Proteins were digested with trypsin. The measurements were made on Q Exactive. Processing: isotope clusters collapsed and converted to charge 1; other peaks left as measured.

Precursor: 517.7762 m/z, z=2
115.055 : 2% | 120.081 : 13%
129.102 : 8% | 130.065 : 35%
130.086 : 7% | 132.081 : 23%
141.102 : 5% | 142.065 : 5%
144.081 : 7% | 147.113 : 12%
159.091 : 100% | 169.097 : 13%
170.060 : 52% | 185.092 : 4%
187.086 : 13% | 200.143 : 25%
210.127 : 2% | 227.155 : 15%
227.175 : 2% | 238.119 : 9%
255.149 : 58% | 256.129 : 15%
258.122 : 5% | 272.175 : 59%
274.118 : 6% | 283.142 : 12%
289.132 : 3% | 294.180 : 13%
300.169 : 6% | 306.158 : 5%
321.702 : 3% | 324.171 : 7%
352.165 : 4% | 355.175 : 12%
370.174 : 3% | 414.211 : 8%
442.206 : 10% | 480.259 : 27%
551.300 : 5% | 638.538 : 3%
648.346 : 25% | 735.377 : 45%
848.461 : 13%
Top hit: WLSPAWFK
ID confidence: 0.99
Other contenders: nothing close
Modifications: none | Molecular formula: C54H71N11O10 | Calculated mass: 1033.5385 Da | Intensity explained: 58% | Bonds covered: 7 of 7 | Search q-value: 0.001 | Precursor neutral mass: 1033.538 Da
Interpreted peaks: immonium F = 120.081, y1-H2O = 129.102, y1-NH3 = 130.086, int. PA-CO = 141.102, y1 = 147.113, immonium W = 159.091, int. PA = 169.097, int. SP = 185.092, int. SPA-H2O = 238.119, int. SPA = 256.129, int. AW = 258.122, a2 = 272.175, y2 = 294.180, b2 = 300.169, int. PAW = 355.175, int. SPAW = 442.206, y3 = 480.259, y4 = 551.300, y5 = 648.346, y6 = 735.377, y7 = 848.461